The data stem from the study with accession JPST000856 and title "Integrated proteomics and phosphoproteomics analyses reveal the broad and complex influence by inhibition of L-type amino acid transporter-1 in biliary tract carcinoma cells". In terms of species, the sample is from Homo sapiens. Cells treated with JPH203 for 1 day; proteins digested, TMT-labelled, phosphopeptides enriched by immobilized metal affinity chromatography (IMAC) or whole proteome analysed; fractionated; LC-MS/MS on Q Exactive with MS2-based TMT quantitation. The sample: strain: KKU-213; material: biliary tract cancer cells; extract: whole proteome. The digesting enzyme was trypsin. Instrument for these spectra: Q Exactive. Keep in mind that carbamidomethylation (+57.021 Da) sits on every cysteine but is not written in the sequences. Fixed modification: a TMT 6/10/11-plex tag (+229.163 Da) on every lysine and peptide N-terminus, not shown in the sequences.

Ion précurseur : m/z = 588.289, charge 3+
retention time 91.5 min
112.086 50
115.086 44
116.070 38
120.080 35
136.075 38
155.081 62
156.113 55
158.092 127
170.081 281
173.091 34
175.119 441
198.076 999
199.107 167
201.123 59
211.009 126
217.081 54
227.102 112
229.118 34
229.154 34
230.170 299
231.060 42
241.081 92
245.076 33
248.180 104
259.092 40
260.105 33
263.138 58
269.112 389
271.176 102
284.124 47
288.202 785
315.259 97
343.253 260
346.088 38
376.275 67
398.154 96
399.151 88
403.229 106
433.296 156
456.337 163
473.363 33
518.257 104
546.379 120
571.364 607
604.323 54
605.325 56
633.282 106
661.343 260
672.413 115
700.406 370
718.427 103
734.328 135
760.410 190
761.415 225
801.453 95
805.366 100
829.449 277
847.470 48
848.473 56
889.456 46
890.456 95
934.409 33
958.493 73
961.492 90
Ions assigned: 112.09: immonium R-NH3 | 155.08: internal-AT-H2O | 158.09: y1-NH3 | 173.09: internal-AT | 175.12: y1 | 201.12: internal-LD-CO | 217.08: internal-TD | 229.12: internal-LD | 230.17: tag ion | 231.06: internal-DN[+0.9840] | 241.08: internal-EE-H2O | 245.08: internal-DE | 259.09: internal-EE | 271.18: y2-NH3 | 288.20: y2 | 315.26: a1 | 343.25: b1 | 346.09: internal-DN[+0.9840]D | 403.23: y3 | 456.34: b2 | 518.26: y4 | 571.36: b3 | 633.28: y5 | 672.41: a4 | 700.41: b4 | 734.33: y6 | 801.45: a5 | 805.37: y7 | 829.45: b5 | 934.41: y8 | 958.49: b6
Matches: {"LLDEEEATDN[+0.9840]DLR": 0.99}
PTMs: deamidation on N10
Formula: C70[13C]4H120N17[15N]O31
Theoretical neutral mass: 1761.8471 Da
Explained intensity: 53%
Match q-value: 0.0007
Source protein: Programmed cell death 6-interacting protein (PDCD6IP, Q8WUM4)
Position in protein: 457-469
Measured neutral mass: 1761.845 Da